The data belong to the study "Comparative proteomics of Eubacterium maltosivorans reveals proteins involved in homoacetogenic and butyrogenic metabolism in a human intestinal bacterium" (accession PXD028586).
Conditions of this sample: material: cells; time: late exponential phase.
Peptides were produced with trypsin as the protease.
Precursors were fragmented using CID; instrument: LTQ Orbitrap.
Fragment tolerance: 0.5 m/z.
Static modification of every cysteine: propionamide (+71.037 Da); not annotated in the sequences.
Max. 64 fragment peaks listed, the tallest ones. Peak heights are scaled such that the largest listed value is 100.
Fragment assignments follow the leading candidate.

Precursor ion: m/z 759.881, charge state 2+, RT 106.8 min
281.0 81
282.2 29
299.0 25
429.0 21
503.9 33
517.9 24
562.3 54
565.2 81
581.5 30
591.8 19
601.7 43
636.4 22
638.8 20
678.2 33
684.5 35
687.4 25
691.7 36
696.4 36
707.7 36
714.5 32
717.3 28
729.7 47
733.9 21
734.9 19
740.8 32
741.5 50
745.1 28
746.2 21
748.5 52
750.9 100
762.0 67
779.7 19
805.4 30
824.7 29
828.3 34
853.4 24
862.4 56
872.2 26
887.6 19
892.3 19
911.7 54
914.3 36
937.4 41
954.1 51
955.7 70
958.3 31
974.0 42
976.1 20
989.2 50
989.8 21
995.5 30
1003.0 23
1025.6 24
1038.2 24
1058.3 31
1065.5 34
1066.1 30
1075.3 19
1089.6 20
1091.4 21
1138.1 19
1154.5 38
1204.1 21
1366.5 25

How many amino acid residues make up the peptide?
14 residues long.

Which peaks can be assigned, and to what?
565.2 y5, 678.2 y6, 862.4 y8, 1089.6 y10, 1025.6 b10, 1154.5 b11, 750.9 parent-18^2

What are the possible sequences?
GQEDINALIAESMK
Posterior probability: 0.99

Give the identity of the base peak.
Peak m/z 750.9 -> parent-18^2: the whole peptide after loss of water.